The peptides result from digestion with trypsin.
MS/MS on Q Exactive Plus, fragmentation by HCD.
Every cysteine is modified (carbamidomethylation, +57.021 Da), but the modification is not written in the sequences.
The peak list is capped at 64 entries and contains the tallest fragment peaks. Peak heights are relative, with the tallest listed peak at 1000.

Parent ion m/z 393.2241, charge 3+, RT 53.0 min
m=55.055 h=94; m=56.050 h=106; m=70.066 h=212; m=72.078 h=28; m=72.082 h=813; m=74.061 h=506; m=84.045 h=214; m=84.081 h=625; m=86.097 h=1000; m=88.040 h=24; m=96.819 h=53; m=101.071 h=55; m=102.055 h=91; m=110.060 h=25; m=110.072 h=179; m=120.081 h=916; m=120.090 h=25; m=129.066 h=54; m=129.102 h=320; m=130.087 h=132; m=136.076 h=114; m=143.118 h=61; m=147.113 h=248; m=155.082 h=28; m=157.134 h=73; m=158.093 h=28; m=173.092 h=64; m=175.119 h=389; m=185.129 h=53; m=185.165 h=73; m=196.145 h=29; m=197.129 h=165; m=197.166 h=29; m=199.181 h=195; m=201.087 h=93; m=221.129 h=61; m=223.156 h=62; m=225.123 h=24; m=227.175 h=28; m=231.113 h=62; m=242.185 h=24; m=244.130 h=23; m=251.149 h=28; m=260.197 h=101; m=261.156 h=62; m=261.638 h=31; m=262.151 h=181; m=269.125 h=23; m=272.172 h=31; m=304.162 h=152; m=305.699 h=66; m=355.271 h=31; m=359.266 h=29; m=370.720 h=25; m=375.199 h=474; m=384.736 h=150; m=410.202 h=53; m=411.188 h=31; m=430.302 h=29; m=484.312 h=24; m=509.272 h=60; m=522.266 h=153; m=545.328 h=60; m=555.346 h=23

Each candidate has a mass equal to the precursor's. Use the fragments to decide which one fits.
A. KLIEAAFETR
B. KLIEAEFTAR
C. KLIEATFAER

Final answer: C, KLIEATFAER. Counting the matched b and y ions gives 5 for A, 5 for B and 9 for C.

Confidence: almost certain, 99%
Fragment ions:
y1: 175.12
y2: 304.16
y3: 375.20
y4: 522.27
y4++: 261.64
b2: 242.19
b3: 355.27
b4: 484.31
b5: 555.35
y1-NH3: 158.09
imm. T: 74.06
imm. E-H2O: 84.05
imm. K-NH3: 84.08
imm. L/I: 86.10
imm. E: 102.06
imm. F: 120.08